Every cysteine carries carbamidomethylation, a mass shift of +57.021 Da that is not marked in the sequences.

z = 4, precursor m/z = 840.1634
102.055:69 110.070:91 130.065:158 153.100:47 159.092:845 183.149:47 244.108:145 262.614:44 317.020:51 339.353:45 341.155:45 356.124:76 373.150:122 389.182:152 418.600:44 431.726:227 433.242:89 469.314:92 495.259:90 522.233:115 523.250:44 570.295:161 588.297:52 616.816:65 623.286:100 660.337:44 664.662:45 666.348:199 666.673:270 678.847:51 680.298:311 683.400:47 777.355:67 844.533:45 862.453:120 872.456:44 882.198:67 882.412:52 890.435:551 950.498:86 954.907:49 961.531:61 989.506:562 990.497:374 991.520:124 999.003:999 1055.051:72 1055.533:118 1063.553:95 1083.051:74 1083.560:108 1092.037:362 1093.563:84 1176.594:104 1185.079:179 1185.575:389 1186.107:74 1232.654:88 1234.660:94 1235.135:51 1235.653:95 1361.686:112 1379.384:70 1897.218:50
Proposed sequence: (+42.01)-VDHQTGPIVWGEPGTNGQHAFYQLIHQGTK, fairly confident
Calculated monoisotopic mass: 3356.6327 Da; Mass error: -2.4 ppm; Source protein: Glucose-6-phosphate isomerase (GPI, P06744); Measured neutral mass: 3356.624 Da; Residues whose order the peaks leave open: V1-Q4, P13-A20, F21-I25, Q27-K30
What each peak is:
| m/z | ion |
|---|---|
| 102.06 | immonium E |
| 110.07 | immonium H |
| 159.09 | immonium W |
| 244.11 | int WG |
| 373.15 | int WGE |
| 389.18 | b7++ |
| 433.24 | y4 |
| 495.26 | b9++ |
| 522.23 | b4 |
| 570.30 | y5 |
| 588.30 | b10++ |
| 616.82 | b11++ |
| 623.29 | b5 |
| 666.35 | y18+++ |
| 680.30 | b6 |
| 777.36 | b7 |
| 890.44 | b8 |
| 989.51 | b9 |
| 990.50 | y18-NH3++ |
| 999.00 | y18++ |
| 1092.04 | y20++ |
| 1185.08 | y21++ |
| 1185.58 | y21++ 13C |
| 1234.66 | y10 |
| 1235.65 | y10 13C |

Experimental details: The sample is from Homo sapiens. Proteins were cut into peptides with trypsin. Ions fragmented via HCD.